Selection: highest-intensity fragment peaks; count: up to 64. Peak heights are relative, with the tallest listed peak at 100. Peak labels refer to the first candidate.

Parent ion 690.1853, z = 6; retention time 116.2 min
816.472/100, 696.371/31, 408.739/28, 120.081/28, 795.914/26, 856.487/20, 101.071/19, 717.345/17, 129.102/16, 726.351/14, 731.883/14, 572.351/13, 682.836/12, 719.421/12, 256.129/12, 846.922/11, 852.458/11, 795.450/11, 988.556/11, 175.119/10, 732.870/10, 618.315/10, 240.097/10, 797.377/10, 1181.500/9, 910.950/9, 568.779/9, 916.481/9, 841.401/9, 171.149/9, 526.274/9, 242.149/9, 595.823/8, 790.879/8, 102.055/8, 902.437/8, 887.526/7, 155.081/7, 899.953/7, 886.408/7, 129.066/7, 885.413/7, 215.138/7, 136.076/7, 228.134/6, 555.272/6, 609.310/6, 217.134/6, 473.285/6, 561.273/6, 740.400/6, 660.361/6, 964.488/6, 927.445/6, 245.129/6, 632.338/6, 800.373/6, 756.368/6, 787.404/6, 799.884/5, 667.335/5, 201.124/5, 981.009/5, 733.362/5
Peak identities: 175.119 is y1 +R | 856.487 is y8 | 667.335 is y12 2+ | 732.870 is y13 2+ +M | 797.377 is y14 2+ +E | 846.922 is y15 2+ +V | 910.950 is y16 2+ +Q | 632.338 is b10 2+ | 696.371 is b11 2+ +Q | 731.883 is b12 2+ +A | 795.914 is b13 2+ +Q | 852.458 is b14 2+ +L | 916.481 is b15 2+ +Q | 981.009 is b16 2+ +E | 902.437 is y16-NH3 2+ | 787.404 is b13-NH3 2+ | 101.071 is immonium Q | 102.055 is immonium E
Possible sequences:
1. KVHEEEIRELQAQLQEQQVQVEMDM[Oxidation]SKPDLTAALR (likely, 65%)
2. KVHEEEIRELQAQLQEQQVQVEM[Oxidation]DMSKPDLTAALR (long shot, 25%)
From protein: Desmin (Des, P31001) | Protein's organism: Mus musculus
Looks chimeric with: EIGHKNPSAMAVESFTATAPFVQIGR, 4+, precursor 690.35. Ions: 473.285 is y4 | 572.351 is y5 | 719.421 is y6 | 816.472 is y7 | 988.556 is y9

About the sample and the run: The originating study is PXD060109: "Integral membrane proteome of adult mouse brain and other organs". The specimen is from Mus musculus. Experimental condition: genotype: wild type; material: bladder; extract: integral membrane fraction (carbonate-extracted); time: adult. Digest: trypsin.